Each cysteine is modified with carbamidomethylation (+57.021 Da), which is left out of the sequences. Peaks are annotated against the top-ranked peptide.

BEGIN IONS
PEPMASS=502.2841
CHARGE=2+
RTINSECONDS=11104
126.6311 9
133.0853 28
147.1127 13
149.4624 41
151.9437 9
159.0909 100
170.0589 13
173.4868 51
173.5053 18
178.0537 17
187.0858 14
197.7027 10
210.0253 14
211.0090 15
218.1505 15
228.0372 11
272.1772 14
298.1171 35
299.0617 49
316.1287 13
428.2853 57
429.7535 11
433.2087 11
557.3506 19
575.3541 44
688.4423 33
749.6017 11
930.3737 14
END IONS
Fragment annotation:
147.11 → y1
218.15 → y2
428.29 → y4
575.35 → y5
688.44 → y6
316.13 → b2
298.12 → b2-H2O
159.09 → imm. W
Suggested sequence: (+42.01)-SWLFPLAK [high]
Molecular formula: C51H74N10O11
Calculated mass: 1002.5539 Da
Bonds covered: 5 of 7
Species: Mus musculus
Measured neutral mass: 1002.554 Da
Residues the ladder does not order: S1-W2, P5-L6

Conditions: Biological source: Mus musculus. Proteolysis was carried out with trypsin. The peptide ions were fragmented by HCD; the mass spectrometer was Orbitrap Fusion Lumos.